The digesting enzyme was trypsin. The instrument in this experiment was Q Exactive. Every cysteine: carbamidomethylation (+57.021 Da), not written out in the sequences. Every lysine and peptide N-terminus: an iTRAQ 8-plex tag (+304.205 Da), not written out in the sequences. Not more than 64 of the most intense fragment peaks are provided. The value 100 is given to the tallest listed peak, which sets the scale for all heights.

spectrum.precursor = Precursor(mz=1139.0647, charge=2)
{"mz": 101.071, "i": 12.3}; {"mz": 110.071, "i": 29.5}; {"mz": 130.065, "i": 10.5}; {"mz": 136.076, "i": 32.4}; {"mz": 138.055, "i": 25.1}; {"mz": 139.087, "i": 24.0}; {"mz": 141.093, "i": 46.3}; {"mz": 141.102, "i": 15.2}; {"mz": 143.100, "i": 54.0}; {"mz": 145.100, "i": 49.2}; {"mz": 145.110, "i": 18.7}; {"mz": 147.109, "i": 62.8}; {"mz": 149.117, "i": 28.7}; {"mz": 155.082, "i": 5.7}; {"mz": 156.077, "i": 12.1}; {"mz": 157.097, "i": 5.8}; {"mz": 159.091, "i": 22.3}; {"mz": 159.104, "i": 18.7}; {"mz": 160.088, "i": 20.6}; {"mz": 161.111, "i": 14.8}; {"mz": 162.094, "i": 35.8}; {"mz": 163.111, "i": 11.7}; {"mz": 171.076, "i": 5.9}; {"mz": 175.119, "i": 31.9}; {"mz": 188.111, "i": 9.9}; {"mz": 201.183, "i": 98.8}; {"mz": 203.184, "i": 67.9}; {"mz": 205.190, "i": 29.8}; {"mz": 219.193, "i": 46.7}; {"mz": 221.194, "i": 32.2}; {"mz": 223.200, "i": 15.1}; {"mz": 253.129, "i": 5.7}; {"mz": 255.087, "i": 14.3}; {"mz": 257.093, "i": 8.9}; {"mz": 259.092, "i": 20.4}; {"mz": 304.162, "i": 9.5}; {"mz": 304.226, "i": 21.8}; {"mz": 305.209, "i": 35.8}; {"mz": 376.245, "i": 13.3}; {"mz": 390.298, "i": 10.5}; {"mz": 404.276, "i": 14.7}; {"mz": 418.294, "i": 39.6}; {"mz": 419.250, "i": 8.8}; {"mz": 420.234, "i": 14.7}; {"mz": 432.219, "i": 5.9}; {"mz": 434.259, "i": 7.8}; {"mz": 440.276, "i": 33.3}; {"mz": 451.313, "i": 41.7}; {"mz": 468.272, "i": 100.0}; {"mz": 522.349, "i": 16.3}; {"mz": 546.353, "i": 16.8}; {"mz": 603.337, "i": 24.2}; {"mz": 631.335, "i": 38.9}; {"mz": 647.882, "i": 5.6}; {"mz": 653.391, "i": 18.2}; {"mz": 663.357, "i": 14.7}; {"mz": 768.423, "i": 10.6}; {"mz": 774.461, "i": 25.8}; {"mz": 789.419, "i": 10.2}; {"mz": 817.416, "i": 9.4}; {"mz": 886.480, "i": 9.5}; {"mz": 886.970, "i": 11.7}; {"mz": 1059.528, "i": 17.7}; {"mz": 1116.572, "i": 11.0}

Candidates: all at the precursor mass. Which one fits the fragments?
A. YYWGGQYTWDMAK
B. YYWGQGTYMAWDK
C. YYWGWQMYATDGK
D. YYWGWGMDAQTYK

YYWGGQYTWDMAK, option A. The b and y ions that match come to 8 for A, 5 for B, 4 for C and 4 for D.

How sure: 99%
Matched peaks: 101.071: imm Q | 136.076: imm Y | 159.091: imm W | 305.209: intact tag | 440.276: a1 | 451.313: y1 | 468.272: b1 | 522.349: y2 | 603.337: a2 | 631.335: b2 | 653.391: y3 | 768.423: y4 | 789.419: a3 | 817.416: b3 | 1059.528: b6